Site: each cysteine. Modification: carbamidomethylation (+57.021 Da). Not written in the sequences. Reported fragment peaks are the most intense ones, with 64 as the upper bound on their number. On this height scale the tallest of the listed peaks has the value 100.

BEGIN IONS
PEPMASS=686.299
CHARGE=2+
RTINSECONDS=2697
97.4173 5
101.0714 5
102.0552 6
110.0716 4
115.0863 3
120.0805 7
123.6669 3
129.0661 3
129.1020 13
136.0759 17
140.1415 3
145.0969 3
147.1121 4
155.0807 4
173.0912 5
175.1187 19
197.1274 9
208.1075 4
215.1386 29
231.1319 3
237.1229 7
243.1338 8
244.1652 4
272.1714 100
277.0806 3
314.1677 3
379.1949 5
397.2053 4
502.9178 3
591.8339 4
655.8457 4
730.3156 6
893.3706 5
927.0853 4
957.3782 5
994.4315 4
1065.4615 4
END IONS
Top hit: ELATYMM(+15.99)EDPR (possible, 50%); ELATYM(+15.99)MEDPR (possible, 45%)
Observed mass: 1370.583 Da
Annotated peaks, assuming the first: [(102.0552, "a1"), (136.0759, "imm(Y)"), (145.0969, "internal-AT-28"), (155.0807, "internal-AT-18"), (173.0912, "internal-AT"), (175.1187, "y1"), (215.1386, "a2"), (243.1338, "b2"), (272.1714, "y2"), (314.1677, "b3"), (397.2053, "b4-18"), (730.3156, "y6-64"), (957.3782, "y7"), (994.4315, "y8-64"), (1065.4615, "y9-64")]

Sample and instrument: The protein sample was treated with trypsin for digestion. Acquisition: HCD on Q Exactive.